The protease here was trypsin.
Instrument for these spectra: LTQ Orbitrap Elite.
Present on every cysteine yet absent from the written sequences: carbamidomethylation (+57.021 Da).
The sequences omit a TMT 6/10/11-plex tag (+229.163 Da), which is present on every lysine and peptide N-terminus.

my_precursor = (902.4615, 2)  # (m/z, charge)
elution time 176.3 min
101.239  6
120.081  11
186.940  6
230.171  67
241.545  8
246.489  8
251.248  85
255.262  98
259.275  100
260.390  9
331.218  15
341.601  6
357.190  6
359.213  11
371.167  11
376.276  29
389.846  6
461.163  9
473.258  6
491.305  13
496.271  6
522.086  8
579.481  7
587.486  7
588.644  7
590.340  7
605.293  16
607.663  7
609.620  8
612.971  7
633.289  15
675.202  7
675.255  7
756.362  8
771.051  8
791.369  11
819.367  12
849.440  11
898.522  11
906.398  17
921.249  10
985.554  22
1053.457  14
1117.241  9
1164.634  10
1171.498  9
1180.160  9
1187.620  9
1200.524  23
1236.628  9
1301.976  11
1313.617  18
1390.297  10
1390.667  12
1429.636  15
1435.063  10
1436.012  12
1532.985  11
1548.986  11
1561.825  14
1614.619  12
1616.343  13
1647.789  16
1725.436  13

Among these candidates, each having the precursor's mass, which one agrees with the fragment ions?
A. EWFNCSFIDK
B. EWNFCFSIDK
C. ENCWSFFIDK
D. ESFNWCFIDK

ENCWSFFIDK, listed as C. Matched fragment ions of the b and y series: 6 for A, 5 for B, 12 for C and 6 for D.

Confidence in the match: almost certain
Ions assigned: immonium F (120.081), whole tag (230.171), a1 (331.218), b1 (359.213), y1 (376.276), int(NCW) (461.163), b2 (473.258), y2 (491.305), a3 (605.293), b3 (633.289), a4 (791.369), b4 (819.367), y5 (898.522), b5 (906.398), y6 (985.554), b6 (1053.457), b7 (1200.524), b8 (1313.617)